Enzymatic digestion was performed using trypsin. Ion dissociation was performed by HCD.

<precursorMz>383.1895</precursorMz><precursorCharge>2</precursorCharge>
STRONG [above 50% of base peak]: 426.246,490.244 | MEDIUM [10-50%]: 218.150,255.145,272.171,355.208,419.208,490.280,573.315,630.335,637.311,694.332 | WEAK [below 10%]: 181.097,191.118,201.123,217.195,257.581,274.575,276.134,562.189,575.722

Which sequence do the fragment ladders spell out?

The precursor at m/z 383.1895 with charge 2+ has a neutral mass of 764.364 Da.

y series, read from the C-terminus, starting from water plus a proton (19.018):
y2 272.171: +253.153 = a gap (could be P + R, in either order)
y3 419.208: +147.037 = M(+15.99)
y4 490.244: +71.036 = A
y5 637.311: +147.067 = F
y6 694.332: +57.021 = G
Difference between MH+ and the last y ion: 71.04 = A

The steps fix AGFAM[+15.9949][253.153 Da], where a mass stands for residues that they leave open.

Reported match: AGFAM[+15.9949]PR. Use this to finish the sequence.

253.153: PR, 253.154 by calculation
Its calculated mass is 764.364 Da, and the precursor gives 764.364.

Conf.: very strong, 99%
Fragment assignments:
255.145 → y2-NH3
272.171 → y2
276.134 → b3
355.208 → y3-CH4SO
419.208 → y3
426.246 → y4-CH4SO
490.244 → y4
573.315 → y5-CH4SO
630.335 → y6-CH4SO
637.311 → y5
694.332 → y6